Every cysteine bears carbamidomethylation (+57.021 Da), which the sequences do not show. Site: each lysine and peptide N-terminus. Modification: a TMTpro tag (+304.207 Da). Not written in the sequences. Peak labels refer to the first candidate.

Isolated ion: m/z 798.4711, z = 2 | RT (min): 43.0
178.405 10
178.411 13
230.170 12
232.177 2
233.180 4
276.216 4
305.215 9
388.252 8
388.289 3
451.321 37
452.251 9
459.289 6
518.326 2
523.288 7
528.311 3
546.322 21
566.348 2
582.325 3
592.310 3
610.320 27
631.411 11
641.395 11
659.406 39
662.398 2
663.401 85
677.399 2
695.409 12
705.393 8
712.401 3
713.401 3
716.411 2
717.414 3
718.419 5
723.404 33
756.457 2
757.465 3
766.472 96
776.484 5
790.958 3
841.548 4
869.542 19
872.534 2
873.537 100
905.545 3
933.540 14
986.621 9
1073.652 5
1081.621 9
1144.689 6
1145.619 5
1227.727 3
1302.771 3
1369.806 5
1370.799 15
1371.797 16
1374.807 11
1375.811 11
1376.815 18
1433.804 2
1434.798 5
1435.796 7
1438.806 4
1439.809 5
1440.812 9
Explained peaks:
tag ion: 305.215
y_1+: 451.321
b_1+: 452.251
b_2-CH4SO+: 459.289
b_2+: 523.288
b_3-CH4SO+: 546.322
y_2+: 566.348
a_3+: 582.325
b_3-H2O+: 592.310
b_3+: 610.320
b_4-CH4SO+: 659.406
y_3+: 663.401
a_4+: 695.409
b_4-H2O+: 705.393
b_4+: 723.404
b_5-CH4SO+: 756.457
p-CH4SO++: 766.472
y_4+: 776.484
b_6-CH4SO+: 869.542
y_5+: 873.537
a_6+: 905.545
b_6+: 933.540
y_6+: 986.621
y_7+: 1073.652
b_8-CH4SO+: 1081.621
y_8+: 1144.689
b_8+: 1145.619
Leading candidate: M[Oxidation]ASIPLPDK [almost certain]
Mods: oxidation on M1
Calculated mass: 1594.9250 Da
Intensity explained: 71%
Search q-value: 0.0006
Neutral mass: 1594.928 Da
Cleavage: one end was not made by the enzyme

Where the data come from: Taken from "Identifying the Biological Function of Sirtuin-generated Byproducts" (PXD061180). Source species: Homo sapiens. Experimental condition: strain: HCT116; material: cell lysate; extract: soluble fraction after 48-58 °C heat gradient; multiplexed treatments: water control, O-acetyl-ADP-ribose, ADP-ribose, nicotinamide, NAD, AMP (1 mM each). Proteolytic enzyme: trypsin. These are HCD spectra acquired on Orbitrap Fusion Lumos.